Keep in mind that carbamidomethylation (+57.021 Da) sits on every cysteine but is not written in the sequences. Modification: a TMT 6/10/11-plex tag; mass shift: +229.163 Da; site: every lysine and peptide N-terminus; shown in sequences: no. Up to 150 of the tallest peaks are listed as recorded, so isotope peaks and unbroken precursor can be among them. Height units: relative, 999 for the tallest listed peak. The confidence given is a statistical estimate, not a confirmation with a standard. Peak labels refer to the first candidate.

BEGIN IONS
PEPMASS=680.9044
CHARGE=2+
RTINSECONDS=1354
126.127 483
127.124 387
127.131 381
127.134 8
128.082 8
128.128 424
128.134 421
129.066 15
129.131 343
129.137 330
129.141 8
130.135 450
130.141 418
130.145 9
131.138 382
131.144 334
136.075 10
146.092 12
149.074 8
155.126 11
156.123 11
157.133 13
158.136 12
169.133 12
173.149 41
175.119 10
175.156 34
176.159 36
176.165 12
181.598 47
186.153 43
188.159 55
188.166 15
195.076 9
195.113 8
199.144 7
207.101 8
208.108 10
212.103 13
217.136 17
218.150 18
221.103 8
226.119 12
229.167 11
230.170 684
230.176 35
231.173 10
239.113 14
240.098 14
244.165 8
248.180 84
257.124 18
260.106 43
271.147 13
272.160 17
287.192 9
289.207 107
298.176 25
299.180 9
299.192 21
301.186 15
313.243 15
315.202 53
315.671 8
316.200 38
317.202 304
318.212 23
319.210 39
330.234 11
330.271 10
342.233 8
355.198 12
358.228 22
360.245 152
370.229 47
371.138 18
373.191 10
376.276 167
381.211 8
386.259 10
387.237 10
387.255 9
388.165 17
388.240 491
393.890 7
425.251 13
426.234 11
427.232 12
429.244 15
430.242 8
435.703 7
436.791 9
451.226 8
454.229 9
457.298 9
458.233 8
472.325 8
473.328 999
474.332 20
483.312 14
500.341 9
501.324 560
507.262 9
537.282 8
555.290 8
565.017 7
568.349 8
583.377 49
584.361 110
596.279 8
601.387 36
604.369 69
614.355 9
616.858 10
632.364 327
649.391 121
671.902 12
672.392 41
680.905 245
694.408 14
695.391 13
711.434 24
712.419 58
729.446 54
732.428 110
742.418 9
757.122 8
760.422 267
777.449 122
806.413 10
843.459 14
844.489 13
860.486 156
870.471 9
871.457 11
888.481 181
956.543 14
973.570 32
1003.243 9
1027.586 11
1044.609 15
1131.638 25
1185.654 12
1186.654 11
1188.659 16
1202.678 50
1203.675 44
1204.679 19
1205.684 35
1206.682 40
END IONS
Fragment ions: 376.276 is y1 +K; 473.328 is y2 +P; 601.387 is y3 +Q; 729.446 is y4 +Q; 860.486 is y5 +M; 973.570 is y6 +L; 1044.609 is y7 +A; 317.202 is b1 +S; 388.240 is b2 +A; 501.324 is b3 +L; 632.364 is b4 +M; 760.422 is b5 +Q; 888.481 is b6 +Q; 583.377 is y3-H2O; 584.361 is y3-NH3; 711.434 is y4-H2O; 712.419 is y4-NH3; 843.459 is y5-NH3; 956.543 is y6-NH3; 1027.586 is y7-NH3; 370.229 is b2-H2O; 483.312 is b3-H2O; 614.355 is b4-H2O; 742.418 is b5-H2O; 870.471 is b6-H2O; 871.457 is b6-NH3; 289.207 is a1; 360.245 is a2; 604.369 is a4; 732.428 is a5; 671.902 is precursor-H2O(2+); 672.392 is precursor-NH3(2+); 680.905 is precursor(2+); 226.119 is int(QP); 257.124 is int(QQ); 260.106 is int(MQ); 373.191 is int(LMQ); 388.165 is int(MQQ); 230.170 is tag ion; 126.127 is reporter; 127.124 is reporter; 127.131 is reporter; 127.134 is reporter; 128.128 is reporter; 128.134 is reporter; 129.131 is reporter; 129.137 is reporter; 129.141 is reporter; 130.135 is reporter; 130.141 is reporter; 130.145 is reporter; 131.138 is reporter; 131.144 is reporter; 231.173 is tag ion 13C; 474.332 is y2 13C
Candidate: SALMQQPK
ID confidence: 0.99
PTMs: only the fixed ones
Calculated monoisotopic mass: 1359.7950 Da
Mass error: -0.6 ppm
Backbone bonds with an ion: 7 of 7
Protein: Peptidylglycine alpha-amidating monooxygenase (Pam, P14925)

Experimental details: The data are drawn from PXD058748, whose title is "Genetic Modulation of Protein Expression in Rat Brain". The sample material stems from Rattus norvegicus. Experimental condition: material: whole brain. Proteins were subjected to digestion with trypsin. Setup: Orbitrap Fusion, HCD.